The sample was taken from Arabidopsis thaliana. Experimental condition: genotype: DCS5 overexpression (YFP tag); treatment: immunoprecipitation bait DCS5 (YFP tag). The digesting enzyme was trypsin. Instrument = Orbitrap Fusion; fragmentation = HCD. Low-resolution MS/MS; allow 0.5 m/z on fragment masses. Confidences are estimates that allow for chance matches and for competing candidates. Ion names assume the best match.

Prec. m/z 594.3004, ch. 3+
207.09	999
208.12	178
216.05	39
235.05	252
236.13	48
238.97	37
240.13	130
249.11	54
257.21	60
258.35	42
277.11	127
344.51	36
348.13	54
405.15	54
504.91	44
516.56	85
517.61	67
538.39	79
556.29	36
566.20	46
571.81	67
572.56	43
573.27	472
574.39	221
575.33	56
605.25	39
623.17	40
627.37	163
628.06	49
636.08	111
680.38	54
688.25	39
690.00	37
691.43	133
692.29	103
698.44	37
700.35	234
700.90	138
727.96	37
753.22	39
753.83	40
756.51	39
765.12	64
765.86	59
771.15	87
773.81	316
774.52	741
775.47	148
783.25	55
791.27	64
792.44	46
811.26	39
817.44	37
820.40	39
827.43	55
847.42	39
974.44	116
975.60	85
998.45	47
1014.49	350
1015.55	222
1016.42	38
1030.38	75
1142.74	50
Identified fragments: 348.13 y(3), 573.27 y(5), 688.25 y(6), 1014.49 y(9), 1142.74 y(10), 571.81 y(10) 2+, 636.08 y(11) 2+, 700.35 y(12) 2+, 773.81 y(13) 2+, 235.05 b(2), 774.52 b(13) 2+, 216.05 y(2)-H2O, 556.29 y(5)-NH3, 691.43 y(12)-H2O 2+, 207.09 a(2), 516.56 y(13) 3+ or b(13) 3+, 574.39 y(5) 13C, 1015.55 y(9) 13C
ID: SFFEQKPTKDPQNSK
Confidence in the match: 0.99
Chemical formula: C79H121N21O26; Calculated mass: 1779.8792 Da; Bond coverage: 9 of 14